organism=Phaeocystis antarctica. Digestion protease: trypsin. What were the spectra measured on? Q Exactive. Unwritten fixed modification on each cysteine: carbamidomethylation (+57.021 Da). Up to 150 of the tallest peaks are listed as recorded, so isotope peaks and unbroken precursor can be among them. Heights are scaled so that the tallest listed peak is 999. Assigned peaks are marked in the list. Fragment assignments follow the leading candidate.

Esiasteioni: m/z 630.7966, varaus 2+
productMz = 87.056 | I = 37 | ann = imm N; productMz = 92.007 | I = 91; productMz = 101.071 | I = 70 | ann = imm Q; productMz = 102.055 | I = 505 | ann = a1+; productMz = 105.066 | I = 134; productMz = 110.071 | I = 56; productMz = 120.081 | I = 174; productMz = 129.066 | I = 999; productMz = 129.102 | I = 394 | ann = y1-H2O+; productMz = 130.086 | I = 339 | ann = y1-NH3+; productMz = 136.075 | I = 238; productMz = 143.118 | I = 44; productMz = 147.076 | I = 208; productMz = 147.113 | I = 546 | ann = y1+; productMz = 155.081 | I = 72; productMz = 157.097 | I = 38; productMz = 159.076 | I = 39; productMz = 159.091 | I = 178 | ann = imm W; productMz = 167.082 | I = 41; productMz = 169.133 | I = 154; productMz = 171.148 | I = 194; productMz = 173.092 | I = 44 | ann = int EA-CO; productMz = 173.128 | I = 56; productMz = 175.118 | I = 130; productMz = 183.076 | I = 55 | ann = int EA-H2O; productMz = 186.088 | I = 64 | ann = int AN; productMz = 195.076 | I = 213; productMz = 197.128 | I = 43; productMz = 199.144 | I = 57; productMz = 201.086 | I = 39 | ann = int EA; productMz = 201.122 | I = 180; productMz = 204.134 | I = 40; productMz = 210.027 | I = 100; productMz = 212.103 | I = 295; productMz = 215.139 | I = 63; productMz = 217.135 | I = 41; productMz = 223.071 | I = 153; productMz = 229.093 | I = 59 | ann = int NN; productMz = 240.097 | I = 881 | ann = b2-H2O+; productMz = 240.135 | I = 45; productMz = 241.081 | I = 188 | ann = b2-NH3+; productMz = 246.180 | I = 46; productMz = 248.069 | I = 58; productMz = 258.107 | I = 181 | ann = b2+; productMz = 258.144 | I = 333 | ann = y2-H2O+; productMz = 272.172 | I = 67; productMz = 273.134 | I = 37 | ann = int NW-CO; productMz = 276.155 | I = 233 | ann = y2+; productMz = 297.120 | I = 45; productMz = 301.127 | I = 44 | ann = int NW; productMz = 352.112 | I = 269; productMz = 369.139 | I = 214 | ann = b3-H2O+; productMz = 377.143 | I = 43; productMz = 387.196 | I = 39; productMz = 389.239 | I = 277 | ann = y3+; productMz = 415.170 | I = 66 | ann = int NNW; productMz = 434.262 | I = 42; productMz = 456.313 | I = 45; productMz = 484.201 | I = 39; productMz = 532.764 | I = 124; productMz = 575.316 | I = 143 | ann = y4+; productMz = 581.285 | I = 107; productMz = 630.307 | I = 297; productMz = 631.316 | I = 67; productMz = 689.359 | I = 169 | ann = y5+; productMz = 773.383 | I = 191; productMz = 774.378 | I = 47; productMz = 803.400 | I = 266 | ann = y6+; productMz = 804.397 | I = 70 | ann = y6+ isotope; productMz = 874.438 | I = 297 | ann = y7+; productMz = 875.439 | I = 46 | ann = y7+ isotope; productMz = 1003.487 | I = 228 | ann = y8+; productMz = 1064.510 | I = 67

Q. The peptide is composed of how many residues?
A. Its length is 10 residues.

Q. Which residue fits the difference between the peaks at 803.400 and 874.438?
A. Observed 71.038, residue mass 71.037, matched to alanine (A).

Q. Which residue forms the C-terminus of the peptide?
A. Lysine, symbol K.

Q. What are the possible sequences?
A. EQEANNWLEK (prob. 99%)

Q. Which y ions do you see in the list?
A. y1, y2, y3, y4, y5, y6, y7 and y8.

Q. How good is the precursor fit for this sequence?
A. m/z (calc) = 630.7964; error = +0.3 ppm.